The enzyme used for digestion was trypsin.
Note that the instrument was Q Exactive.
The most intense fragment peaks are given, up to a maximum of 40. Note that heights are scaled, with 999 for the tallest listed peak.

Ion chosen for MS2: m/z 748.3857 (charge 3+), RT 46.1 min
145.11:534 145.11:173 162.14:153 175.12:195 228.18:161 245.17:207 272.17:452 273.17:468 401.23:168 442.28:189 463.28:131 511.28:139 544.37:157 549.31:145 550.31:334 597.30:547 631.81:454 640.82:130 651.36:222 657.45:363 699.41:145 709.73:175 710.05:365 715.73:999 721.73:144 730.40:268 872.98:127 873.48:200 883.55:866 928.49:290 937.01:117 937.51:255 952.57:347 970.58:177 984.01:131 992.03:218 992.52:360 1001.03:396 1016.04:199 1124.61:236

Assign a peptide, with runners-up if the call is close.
{"(+144.10)-QQSSSSK(+144.10)GDS(+79.97)PELK(+144.10)PR": "99%"}

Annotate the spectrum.
cleaved tag 145.11, y1 175.12, a1 245.17, y2 272.17, b1 273.17, b2 401.23, y6++ 442.28, b7++ 511.28, y3 544.37, b9++ 597.30, b10-H3PO4++ 631.81, y4 657.45, precursor-H3PO4+++ 715.73, y14-H3PO4++ 872.98, y14-H3PO4++ isotope 873.48, y6 883.55, y15-H3PO4++ 937.01, b14-H3PO4++ 937.51, y7-H3PO4 952.57, y9-H3PO4 1124.61